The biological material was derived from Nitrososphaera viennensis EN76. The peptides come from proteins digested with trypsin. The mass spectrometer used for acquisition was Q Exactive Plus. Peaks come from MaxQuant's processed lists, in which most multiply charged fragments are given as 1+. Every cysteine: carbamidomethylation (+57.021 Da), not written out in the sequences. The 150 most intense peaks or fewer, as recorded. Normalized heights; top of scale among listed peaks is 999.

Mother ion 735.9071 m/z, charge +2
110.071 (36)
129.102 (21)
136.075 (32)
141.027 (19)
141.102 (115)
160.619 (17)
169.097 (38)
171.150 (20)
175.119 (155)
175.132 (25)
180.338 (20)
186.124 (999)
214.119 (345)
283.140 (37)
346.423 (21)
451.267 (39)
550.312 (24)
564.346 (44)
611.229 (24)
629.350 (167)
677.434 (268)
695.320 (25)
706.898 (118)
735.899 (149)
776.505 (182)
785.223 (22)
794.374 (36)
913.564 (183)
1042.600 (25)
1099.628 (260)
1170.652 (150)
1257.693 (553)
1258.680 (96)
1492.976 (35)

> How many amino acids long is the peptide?
The peptide is 13 residues long.

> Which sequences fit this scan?
NVSAGEHVLLLYR, near certain, 99%

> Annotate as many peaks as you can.
ion	m/z
imm(H)	110.071
imm(Y)	136.075
y1	175.119
a2	186.124
b2	214.119
b3-H2O	283.140
y3	451.267
y9++	550.312
y4	564.346
y11++	629.350
y5	677.434
b7	695.320
y6	776.505
b8	794.374
y7	913.564
y8	1042.600
y9	1099.628
y10	1170.652
y11	1257.693

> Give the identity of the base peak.
You are looking at a2 at m/z 186.124, which corresponds to the first 2 residues (NV), charge 1+, minus CO.

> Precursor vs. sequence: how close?
+0.4 ppm, based on a calculated m/z of 735.9068.